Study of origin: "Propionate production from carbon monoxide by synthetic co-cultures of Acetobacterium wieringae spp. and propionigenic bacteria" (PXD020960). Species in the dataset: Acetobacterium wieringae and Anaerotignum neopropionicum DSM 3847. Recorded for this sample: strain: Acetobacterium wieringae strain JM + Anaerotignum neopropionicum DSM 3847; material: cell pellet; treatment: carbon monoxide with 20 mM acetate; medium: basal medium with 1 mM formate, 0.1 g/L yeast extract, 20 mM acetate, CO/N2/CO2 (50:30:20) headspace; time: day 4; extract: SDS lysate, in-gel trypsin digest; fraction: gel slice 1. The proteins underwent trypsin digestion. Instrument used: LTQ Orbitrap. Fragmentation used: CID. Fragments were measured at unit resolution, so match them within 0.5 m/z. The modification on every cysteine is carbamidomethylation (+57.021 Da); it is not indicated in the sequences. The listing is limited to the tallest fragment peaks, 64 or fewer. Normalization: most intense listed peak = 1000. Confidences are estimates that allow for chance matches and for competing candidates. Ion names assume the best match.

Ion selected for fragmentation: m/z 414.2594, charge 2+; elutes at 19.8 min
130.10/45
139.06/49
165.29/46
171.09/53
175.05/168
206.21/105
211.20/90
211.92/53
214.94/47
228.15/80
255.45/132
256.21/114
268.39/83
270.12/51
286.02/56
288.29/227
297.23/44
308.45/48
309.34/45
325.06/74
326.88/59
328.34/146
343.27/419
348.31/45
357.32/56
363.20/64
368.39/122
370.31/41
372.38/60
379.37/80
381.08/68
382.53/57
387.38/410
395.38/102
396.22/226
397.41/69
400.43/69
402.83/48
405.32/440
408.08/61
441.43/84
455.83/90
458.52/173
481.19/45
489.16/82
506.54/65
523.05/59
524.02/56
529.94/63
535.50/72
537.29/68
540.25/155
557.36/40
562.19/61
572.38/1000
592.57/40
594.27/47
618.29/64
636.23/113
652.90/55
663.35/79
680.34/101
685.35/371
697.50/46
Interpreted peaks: 175.05 y1, 288.29 y2, 387.38 y3, 458.52 y4, 572.38 y5, 685.35 y6, 343.27 y6²⁺, 441.43 b5, 540.25 b6, 228.15 a3, 405.32 precursor-H2O²⁺
Peptide matches:
1) AAINAVIR	very high
Mods: none
Share of listed intensity explained: 48%
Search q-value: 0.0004
Protein match: Ig domain-containing protein (FXB42_07885, A0A5D0WN88)
Location: 494-501
Protein's organism: Acetobacterium wieringae
Specificity: one end was not made by the enzyme
Residues the ladder does not order: none